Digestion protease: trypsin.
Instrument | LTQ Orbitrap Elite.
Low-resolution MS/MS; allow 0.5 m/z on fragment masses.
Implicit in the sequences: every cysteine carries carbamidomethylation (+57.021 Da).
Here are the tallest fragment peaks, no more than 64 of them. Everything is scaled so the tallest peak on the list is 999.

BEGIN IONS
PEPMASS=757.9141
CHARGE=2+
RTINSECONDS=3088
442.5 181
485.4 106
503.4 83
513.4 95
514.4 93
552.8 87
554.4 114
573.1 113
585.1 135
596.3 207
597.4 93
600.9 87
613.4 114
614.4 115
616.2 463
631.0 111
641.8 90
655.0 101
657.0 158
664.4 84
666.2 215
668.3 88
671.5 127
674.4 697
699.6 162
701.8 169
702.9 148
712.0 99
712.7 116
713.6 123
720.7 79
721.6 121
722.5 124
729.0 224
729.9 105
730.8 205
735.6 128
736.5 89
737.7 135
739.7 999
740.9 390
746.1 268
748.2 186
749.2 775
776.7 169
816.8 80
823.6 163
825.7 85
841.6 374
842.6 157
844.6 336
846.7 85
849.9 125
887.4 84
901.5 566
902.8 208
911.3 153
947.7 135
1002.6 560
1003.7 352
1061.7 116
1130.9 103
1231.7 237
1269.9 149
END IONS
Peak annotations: 442.5 b5 or y9-H2O 2+; 485.4 a6; 513.4 b6; 596.3 b7-H2O; 597.4 b7-H2O isotope; 614.4 b7; 616.2 y13 2+; 671.5 b8; 674.4 y6; 722.5 y15 2+; 749.2 parent-H2O 2+; 823.6 b10-H2O; 841.6 b10; 842.6 b10 isotope; 844.6 y8; 901.5 y9; 1002.6 y10; 1003.7 y10 isotope; 1231.7 y13
Proposed sequence: ALVTGATGGIGEEIAR (firm, 99%)
PTMs: none
Calculated monoisotopic mass: 1513.8100 Da
Precursor error: +2.4 ppm
Order taken from the database: L2-V3, T4-A6, G9-I10, G11-R16